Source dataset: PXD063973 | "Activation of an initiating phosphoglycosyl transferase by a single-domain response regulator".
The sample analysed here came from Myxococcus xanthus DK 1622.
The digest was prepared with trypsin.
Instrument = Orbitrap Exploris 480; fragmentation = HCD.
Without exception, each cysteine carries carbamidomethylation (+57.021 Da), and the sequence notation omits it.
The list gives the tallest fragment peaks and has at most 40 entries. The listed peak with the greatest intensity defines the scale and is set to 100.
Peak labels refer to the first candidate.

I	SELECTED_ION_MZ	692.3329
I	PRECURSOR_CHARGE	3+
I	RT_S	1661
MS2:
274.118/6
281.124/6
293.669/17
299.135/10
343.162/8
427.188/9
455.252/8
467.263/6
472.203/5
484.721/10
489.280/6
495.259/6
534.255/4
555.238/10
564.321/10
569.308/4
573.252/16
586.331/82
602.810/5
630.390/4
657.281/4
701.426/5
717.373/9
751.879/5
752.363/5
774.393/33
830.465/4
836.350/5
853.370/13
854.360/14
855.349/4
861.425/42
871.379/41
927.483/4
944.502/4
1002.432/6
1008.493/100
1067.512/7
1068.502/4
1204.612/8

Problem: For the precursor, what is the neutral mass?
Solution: By the relation M = (m/z − 1.00728) × 3, M is 2073.977 Da.

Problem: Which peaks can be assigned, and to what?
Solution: y4 489.280, y5 +P 586.331, y5++ 293.669, y6 +M 717.373, y7 +G 774.393, y8 +S 861.425, y9 +F 1008.493, y11 +PV 1204.612, y11++ 602.810, y14++ +PSN 751.879, b3 +VDQ 343.162, b4 +E 472.203, b5 +T 573.252, b8 +PSN 871.379, b10 +PV 1067.512, y5-NH3 569.308, b5-H2O 555.238, b8-H2O 853.370, b8-NH3 854.360, internal PSN-H2O 281.124, internal PSN 299.135, internal PSNPV 495.259

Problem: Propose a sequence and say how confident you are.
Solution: VDQETPSNPVFSGMPSINR
Probability: 0.99